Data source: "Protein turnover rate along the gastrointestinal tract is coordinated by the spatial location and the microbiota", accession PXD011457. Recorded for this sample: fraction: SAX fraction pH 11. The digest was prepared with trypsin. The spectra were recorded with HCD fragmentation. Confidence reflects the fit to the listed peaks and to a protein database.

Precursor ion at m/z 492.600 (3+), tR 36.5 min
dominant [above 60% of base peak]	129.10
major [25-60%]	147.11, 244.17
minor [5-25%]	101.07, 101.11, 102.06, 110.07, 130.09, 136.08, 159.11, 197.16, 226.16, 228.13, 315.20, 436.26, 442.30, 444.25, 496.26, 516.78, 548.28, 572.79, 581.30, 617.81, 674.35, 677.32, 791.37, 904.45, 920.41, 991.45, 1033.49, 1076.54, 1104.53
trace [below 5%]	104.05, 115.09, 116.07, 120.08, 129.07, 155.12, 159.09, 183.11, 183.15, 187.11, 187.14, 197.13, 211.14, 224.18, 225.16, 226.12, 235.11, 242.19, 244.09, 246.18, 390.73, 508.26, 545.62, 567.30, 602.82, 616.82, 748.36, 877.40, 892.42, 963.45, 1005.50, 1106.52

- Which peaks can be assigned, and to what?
  - 147.11: y1 +K
- 244.17: y2 +P
- 315.20: y3 +A
- 444.25: y4 +E
- 496.26: y8++
- 617.81: y10++ +NE
- 674.35: y11++ +L
- 242.19: b2 +KL
- 516.78: b8++
- 581.30: b9++ +E
- 616.82: b10++ +A
- 129.10: y1-H2O
- 130.09: y1-NH3
- 226.16: y2-H2O
- 224.18: b2-H2O
- 225.16: b2-NH3
- 508.26: b8-NH3++
- 572.79: b9-NH3++
- 101.11: a1
- 548.28: int YRLD
- 102.06: E immonium
- 136.08: Y immonium

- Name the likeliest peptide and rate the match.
  KLNEYRLDEAPK 99%

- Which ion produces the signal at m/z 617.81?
  The identity of the m/z 617.81 peak is y10++: the last 10 residues (NEYRLDEAPK), charge 2+.